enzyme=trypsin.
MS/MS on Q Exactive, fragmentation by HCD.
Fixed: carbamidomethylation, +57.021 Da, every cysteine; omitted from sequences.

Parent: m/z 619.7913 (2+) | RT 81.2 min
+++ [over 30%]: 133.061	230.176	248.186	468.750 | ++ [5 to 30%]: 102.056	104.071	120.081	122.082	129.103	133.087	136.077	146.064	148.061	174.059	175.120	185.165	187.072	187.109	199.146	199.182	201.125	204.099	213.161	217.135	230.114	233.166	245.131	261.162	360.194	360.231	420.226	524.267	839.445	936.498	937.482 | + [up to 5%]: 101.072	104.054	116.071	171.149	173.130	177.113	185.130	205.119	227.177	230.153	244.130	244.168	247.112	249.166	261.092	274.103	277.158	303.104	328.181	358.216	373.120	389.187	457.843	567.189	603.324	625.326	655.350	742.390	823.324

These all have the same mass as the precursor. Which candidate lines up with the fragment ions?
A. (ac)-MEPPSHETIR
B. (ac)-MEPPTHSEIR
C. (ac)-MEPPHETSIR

Option A.

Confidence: very likely
Peak identities: y1 at 175.120; y5 at 655.350; y5(2+) at 328.181; y6 at 742.390; y7 at 839.445; y7(2+) at 420.226; y8 at 936.498; y8(2+) at 468.750; b1 at 174.059; b2 at 303.104; y9-18(2+) at 524.267; a1 at 146.064; imm. E at 102.056; imm. M at 104.054